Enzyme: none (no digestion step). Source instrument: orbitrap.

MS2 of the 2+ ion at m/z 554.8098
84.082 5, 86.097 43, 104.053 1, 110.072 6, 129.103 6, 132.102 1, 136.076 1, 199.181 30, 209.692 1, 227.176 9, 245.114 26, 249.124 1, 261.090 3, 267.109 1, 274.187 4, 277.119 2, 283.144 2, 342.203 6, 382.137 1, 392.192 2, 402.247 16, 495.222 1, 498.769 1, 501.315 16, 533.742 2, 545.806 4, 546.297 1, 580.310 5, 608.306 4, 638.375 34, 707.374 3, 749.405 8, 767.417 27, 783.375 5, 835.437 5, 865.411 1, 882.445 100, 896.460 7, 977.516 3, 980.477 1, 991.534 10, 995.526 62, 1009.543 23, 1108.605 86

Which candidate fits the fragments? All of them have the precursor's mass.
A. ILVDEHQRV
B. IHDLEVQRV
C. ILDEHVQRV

Answer C: ILDEHVQRV. Ion types: b and y; matched: 10 for A, 8 for B and 13 for C.

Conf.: 99%
Peak annotations:
y2+: 274.187
y3+: 402.247
y4+: 501.315
y5+: 638.375
y6+: 767.417
y7+: 882.445
y8+: 995.526
b2+: 227.176
b3+: 342.203
b5+: 608.306
b6+: 707.374
b7+: 835.437
b8+: 991.534
y6-H2O+: 749.405
y7-NH3+: 865.411
y8-H2O+: 977.516
a2+: 199.181
a5+: 580.310
precursor-H2O++: 545.806
precursor-NH3++: 546.297
EH internal: 267.109
DEH internal: 382.137
LDEH internal: 495.222
immonium L/I: 86.097
immonium H: 110.072